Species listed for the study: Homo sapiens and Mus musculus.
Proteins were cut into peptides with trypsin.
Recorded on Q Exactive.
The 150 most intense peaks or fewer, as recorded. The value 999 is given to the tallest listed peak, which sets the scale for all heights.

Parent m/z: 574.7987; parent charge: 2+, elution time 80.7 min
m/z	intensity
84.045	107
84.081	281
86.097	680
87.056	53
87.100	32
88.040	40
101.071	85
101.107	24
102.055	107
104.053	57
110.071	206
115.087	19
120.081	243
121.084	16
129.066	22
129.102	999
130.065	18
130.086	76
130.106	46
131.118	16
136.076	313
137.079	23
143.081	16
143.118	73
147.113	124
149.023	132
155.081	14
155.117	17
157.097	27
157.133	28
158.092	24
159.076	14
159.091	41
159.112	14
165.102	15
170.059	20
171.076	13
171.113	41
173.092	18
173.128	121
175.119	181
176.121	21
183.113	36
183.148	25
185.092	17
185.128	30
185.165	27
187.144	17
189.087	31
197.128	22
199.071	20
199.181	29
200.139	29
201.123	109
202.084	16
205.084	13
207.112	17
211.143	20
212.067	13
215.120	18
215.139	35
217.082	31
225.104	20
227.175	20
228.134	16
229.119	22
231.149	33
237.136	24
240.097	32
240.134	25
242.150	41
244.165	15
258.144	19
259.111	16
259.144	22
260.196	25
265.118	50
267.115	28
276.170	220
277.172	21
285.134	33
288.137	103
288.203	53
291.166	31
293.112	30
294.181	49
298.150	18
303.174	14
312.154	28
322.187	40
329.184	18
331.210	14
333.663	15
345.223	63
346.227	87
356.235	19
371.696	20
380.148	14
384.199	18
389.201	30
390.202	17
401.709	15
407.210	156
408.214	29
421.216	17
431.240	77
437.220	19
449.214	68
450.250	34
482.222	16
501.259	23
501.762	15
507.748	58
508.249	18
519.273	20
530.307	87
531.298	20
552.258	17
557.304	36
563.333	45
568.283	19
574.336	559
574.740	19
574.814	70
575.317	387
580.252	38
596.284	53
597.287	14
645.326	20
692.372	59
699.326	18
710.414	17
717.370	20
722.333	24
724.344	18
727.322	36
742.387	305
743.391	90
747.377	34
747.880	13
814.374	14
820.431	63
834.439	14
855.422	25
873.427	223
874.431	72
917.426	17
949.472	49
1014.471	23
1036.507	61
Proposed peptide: FKMPDVHFK, probability 99%
Formula: C55H81N13O12S
Monoisotopic mass: 1147.5848 Da
Error: -1.7 ppm
Share of listed intensity explained: 39%
Cleavages seen: 6 of 8
Protein: Neuroblast differentiation-associated protein AHNAK (AHNAK, Q09666)
Location: 4507-4515
Taxon: Homo sapiens
Neutral mass: 1147.583 Da
Ions assigned: 84.08 Imm-K-NH3; 88.04 Imm-D; 101.11 Imm-K; 104.05 Imm-M; 110.07 Imm-H; 120.08 Imm-F; 121.08 Imm-F isotope; 129.10 y1-H2O; 130.09 y1-NH3; 130.11 y1-H2O isotope; 147.11 y1; 259.14 b2-NH3; 276.17 b2; 277.17 b2 isotope; 294.18 y2; 312.15 PDV internal; 371.70 y6^2; 389.20 b3-H2O; 390.20 b3-H2O isotope; 407.21 b3; 408.21 b3 isotope; 431.24 y3; 437.22 y7^2; 449.21 PDVH internal; 530.31 y4; 596.28 PDVHF internal; 597.29 PDVHF internal isotope; 742.39 y6; 743.39 y6 isotope; 855.42 b7; 873.43 y7; 874.43 y7 isotope
Looks chimeric with: LSEQELQFR, charge 2, m/z 575.30; its peaks: 175.12 y1; 201.12 b2; 322.19 y2; 692.37 y5; 820.43 y6; 949.47 y7; 1036.51 y8